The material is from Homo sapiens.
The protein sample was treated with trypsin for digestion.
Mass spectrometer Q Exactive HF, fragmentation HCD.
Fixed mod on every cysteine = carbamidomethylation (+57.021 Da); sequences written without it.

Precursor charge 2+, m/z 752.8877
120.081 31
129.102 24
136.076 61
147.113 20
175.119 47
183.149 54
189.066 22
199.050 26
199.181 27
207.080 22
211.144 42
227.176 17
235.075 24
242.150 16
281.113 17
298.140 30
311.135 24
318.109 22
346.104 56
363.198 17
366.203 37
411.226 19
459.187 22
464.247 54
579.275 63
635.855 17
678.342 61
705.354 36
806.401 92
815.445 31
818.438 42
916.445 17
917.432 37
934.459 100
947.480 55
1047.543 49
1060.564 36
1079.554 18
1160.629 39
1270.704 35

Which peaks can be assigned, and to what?
- y1 +R, 175.119
- y6, 705.354
- y7 +L, 818.438
- y8 +E, 947.480
- y9 +L, 1060.564
- y11 +PL, 1270.704
- y11^2, 635.855
- b2 +M(+15.99)S, 235.075
- a2, 207.080

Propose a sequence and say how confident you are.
{"M(+15.99)SPLLELSSENLR": 0.99}

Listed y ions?
y1, y6, y7, y8, y9 and y11.

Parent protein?
Importin-11 (IPO11, Q9UI26), residues 692 to 704.